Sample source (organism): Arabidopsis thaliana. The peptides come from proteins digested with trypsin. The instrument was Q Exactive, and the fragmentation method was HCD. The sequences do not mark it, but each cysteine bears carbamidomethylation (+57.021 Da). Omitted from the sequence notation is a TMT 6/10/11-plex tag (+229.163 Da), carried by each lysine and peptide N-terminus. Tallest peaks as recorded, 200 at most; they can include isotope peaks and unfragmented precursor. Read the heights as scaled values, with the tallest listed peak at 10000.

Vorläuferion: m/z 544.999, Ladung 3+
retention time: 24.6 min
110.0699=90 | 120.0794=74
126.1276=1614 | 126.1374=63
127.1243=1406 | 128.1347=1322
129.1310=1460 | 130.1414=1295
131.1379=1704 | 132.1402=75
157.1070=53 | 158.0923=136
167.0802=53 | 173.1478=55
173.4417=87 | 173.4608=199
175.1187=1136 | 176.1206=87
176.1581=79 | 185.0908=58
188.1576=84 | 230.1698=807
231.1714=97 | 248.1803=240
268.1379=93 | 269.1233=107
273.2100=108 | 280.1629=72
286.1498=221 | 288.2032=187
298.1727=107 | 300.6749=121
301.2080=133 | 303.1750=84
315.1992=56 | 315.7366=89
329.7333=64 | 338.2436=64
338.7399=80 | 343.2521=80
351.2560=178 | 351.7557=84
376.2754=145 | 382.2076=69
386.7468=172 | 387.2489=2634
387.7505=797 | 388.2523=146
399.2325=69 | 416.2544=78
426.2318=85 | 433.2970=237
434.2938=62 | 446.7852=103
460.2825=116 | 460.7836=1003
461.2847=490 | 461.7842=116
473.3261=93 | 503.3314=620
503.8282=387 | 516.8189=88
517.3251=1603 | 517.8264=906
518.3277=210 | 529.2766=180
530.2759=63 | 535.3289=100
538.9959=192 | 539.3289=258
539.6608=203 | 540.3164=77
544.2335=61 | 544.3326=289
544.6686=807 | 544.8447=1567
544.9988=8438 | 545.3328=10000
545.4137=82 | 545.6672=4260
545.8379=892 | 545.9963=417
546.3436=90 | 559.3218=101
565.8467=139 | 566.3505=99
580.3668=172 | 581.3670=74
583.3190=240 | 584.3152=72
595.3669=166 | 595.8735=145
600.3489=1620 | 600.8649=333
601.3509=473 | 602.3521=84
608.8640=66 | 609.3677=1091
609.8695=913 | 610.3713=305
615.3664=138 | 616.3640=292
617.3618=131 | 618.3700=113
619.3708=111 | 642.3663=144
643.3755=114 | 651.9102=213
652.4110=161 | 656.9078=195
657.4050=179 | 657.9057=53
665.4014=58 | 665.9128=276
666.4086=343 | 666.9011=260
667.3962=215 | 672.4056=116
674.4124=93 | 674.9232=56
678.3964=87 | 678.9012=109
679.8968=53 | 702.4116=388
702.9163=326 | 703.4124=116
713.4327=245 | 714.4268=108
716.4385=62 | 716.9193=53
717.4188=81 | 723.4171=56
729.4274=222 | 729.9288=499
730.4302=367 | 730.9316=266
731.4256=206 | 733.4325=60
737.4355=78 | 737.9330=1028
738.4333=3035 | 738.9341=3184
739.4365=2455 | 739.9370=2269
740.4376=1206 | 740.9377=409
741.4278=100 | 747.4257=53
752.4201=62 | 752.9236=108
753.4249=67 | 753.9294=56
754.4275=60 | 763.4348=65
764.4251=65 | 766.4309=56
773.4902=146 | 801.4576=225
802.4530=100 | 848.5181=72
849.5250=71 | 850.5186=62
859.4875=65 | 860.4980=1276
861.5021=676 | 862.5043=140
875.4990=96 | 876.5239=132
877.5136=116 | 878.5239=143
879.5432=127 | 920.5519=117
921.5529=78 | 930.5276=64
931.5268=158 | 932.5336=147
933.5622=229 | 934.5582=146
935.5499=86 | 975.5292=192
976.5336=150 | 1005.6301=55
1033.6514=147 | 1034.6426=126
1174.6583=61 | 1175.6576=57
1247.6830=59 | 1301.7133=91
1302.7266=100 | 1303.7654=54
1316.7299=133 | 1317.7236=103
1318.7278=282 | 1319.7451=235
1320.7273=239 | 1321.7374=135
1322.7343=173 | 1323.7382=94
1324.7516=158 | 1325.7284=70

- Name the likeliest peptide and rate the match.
  AKDFLPSLQR - confident

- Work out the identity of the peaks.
  175.1187 y1, 303.1750 y2, 416.2544 y3, 600.3489 y5, 300.6749 y5^2, 713.4327 y6, 860.4980 y7, 975.5292 y8, 666.9011 y9^2, 301.2080 b1, 329.7333 b2^2, 773.4902 b3, 387.2489 b3^2, 920.5519 b4, 460.7836 b4^2, 1033.6514 b5, 517.3251 b5^2, 565.8467 b6^2, 609.3677 b7^2, 665.9128 b8^2, 729.9288 b9^2, 157.1070 y1-18, 158.0923 y1-17, 286.1498 y2-17, 399.2325 y3-17, 583.3190 y5-17, 600.8649 b7-17^2, 656.9078 b8-18^2, 273.2100 a1, 538.9959 parent-18^3, 539.3289 parent-17^3, 544.9988 parent^3, 167.0802 internal PS-18, 185.0908 internal PS, 426.2318 internal PSLQ, 120.0794 Imm-F, 230.1698 intact tag, 126.1276 reporter ion, 127.1243 reporter ion, 128.1347 reporter ion, 129.1310 reporter ion, 130.1414 reporter ion, 131.1379 reporter ion, 132.1402 reporter ion+i, 176.1206 y1+i, 231.1714 intact tag+i, 387.7505 b3^2+i, 388.2523 b3^2+2i, 461.2847 b4^2+i, 461.7842 b4^2+2i, 517.8264 b5^2+i, 518.3277 b5^2+2i, 539.6608 parent-17^3+i, 545.3328 parent^3+i, 545.6672 parent^3+2i, 545.9963 parent^3+3i, 566.3505 b6^2+i, 601.3509 y5+i, 602.3521 y5+2i, 609.8695 b7^2+i, 610.3713 b7^2+2i, 657.4050 b8-18^2+i, 657.9057 b8-18^2+2i, 666.4086 b8^2+i, 730.4302 b9^2+i, 730.9316 b9^2+2i, 861.5021 y7+i, 862.5043 y7+2i, 921.5529 b4+i, 976.5336 y8+i

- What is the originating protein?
  Ribonuclease TUDOR 1 (TSN1, Q8VZG7), residues 576 to 585; it is shared, with other genes numbering 4.

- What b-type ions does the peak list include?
  b1, b2, b3, b4, b5, b6, b7, b8 and b9.

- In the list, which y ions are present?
  y1, y2, y3, y5, y6, y7, y8 and y9.